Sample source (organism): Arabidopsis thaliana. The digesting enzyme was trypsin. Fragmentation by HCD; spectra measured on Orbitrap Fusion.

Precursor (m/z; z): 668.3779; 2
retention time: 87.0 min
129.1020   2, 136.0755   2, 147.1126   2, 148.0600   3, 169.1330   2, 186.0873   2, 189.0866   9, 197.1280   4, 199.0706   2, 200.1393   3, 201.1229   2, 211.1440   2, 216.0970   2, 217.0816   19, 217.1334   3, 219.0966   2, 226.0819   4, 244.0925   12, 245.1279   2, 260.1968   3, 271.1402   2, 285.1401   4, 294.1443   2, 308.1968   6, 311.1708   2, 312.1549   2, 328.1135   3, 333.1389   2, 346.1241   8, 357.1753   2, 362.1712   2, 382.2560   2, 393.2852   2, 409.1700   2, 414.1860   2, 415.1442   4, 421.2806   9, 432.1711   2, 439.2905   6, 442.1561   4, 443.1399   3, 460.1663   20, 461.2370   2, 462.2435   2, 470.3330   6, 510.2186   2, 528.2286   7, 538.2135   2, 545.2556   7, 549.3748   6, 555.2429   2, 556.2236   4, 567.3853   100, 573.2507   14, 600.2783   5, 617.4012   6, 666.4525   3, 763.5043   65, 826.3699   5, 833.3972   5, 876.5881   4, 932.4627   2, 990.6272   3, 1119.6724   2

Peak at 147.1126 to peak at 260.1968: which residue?
The residue matching the gap of 113.0842 is leucine or isoleucine (L/I), residue mass 113.0841.

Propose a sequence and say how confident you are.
{"SEENIPVPPLIK": "99%"}

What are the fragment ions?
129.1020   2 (y1-H2O), 136.0755   2 (none), 147.1126   2 (y1), 148.0600   3 (none), 169.1330   2 (internal PV-CO), 186.0873   2 (none), 189.0866   9 (a2), 197.1280   4 (internal PV), 199.0706   2 (b2-H2O), 200.1393   3 (none), 201.1229   2 (none), 211.1440   2 (internal IP), 216.0970   2 (internal EN-CO), 217.0816   19 (b2), 217.1334   3 (none), 219.0966   2 (none), 226.0819   4 (internal EN-H2O), 244.0925   12 (internal EN), 245.1279   2 (none), 260.1968   3 (y2), 271.1402   2 (none), 285.1401   4 (none), 294.1443   2 (none), 308.1968   6 (internal PPL), 311.1708   2 (none), 312.1549   2 (none), 328.1135   3 (b3-H2O), 333.1389   2 (none), 346.1241   8 (b3), 357.1753   2 (internal ENI), 362.1712   2 (none), 382.2560   2 (y7^2), 393.2852   2 (none), 409.1700   2 (none), 414.1860   2 (none), 415.1442   4 (none), 421.2806   9 (internal PPLI), 432.1711   2 (a4), 439.2905   6 (none), 442.1561   4 (b4-H2O), 443.1399   3 (b4-NH3), 460.1663   20 (b4), 461.2370   2 (none), 462.2435   2 (none), 470.3330   6 (y4), 510.2186   2 (none), 528.2286   7 (none), 538.2135   2 (none), 545.2556   7 (a5), 549.3748   6 (none), 555.2429   2 (b5-H2O), 556.2236   4 (b5-NH3), 567.3853   100 (y5), 573.2507   14 (b5), 600.2783   5 (none), 617.4012   6 (internal PVPPLI), 666.4525   3 (y6), 763.5043   65 (y7), 826.3699   5 (none), 833.3972   5 (none), 876.5881   4 (y8), 932.4627   2 (none), 990.6272   3 (y9), 1119.6724   2 (y10)